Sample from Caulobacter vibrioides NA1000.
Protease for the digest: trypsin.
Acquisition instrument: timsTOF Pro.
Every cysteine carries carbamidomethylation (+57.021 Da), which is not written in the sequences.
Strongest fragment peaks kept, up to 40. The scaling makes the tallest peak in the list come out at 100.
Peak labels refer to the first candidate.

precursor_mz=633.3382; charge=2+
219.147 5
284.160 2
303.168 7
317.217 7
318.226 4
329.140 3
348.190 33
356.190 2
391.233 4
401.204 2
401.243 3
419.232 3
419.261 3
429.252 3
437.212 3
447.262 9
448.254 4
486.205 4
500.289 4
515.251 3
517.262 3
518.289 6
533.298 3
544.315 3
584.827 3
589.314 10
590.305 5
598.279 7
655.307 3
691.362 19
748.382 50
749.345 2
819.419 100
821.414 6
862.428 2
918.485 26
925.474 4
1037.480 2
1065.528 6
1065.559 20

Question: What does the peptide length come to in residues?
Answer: Number of residues: 13.

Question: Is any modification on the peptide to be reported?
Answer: No, nothing to report.

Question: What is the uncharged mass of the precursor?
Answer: It is 1264.662 Da, since (m/z − 1.00728) × 2 gives that value.

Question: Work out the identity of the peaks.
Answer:
317.217 → y3 +LGK
533.298 → y5 +TD
590.305 → y6 +G
691.362 → y7 +T
748.382 → y8 +G
819.419 → y9 +A
918.485 → y10 +V
1065.559 → y11 +F
348.190 → b3 +SLF
447.262 → b4 +V
518.289 → b5 +A
401.204 → y9-H2O²⁺
429.252 → b4-H2O
500.289 → b5-H2O

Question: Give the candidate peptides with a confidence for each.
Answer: SLFVAGTGTDLGK (99%)